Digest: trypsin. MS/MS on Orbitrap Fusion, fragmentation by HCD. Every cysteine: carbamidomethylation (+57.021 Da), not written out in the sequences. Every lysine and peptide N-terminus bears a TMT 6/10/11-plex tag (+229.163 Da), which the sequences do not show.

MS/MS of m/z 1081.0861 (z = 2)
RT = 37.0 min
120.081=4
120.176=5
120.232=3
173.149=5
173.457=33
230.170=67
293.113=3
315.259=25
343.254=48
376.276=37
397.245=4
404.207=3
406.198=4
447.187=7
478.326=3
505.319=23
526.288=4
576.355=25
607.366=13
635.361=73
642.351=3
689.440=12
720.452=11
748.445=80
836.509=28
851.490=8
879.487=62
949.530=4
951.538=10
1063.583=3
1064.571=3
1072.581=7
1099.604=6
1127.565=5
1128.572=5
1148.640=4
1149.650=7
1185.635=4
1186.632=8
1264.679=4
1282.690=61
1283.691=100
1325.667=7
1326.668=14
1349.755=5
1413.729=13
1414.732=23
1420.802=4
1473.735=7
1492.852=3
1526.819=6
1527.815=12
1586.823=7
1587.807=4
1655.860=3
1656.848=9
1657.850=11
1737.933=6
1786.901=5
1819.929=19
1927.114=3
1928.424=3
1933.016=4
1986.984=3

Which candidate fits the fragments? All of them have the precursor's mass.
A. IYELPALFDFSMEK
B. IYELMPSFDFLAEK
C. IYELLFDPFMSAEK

IYELMPSFDFLAEK (B). Matched fragment ions of the b and y series: 9 for A, 17 for B and 10 for C.

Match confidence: 0.99
Annotated peaks:
748.45 → b4
635.36 → b3
230.17 → cleaved tag
879.49 → b5
1282.69 → y9
343.25 → b1
376.28 → y1
836.51 → y5
315.26 → a1
576.36 → y3
505.32 → y2
607.37 → a3
1413.73 → y10
689.44 → y4
1657.85 → b12 M+1
720.45 → a4
951.54 → y6
1656.85 → b12
851.49 → a5
447.19 → int PSFD
1325.67 → b9
1072.58 → p-NH3++
1526.82 → y11
120.08 → immonium F
1264.68 → y9-H2O
406.20 → int YEL
1185.64 → y8
478.33 → a2
1655.86 → y12
293.11 → int YE